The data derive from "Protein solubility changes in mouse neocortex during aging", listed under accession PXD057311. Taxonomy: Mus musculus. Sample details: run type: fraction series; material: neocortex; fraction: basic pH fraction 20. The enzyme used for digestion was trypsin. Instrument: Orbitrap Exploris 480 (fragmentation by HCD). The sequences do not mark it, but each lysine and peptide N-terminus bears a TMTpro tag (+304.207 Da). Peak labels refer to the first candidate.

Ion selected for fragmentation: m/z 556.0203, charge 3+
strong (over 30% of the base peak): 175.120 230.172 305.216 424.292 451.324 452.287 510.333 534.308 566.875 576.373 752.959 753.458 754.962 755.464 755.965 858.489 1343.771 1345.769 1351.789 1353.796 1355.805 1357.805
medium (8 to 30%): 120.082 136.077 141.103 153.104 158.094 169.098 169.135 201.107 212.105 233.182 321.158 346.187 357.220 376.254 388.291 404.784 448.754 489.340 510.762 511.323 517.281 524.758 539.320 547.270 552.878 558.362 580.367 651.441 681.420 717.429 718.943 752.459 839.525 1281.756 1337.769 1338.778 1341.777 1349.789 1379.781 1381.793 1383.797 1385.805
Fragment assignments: y1 at 175.120, y4 at 534.308, y7 at 858.489, b1 at 376.254, b2++ at 404.784, b4++ at 510.333, b5++ at 566.875, y1-NH3 at 158.094, y2-NH3 at 321.158, y4-NH3 at 517.281, b5-NH3++ at 558.362, Y immonium at 136.077, intact tag at 305.216
Best candidate: AKPNIPVYR (confidence 99%)
PTMs: only the fixed ones | Theoretical neutral mass: 1665.0223 Da | Intensity explained: 26% | Protein match: N-acetylgalactosamine-6-sulfatase (Galns, Q571E4) | Location: 171-179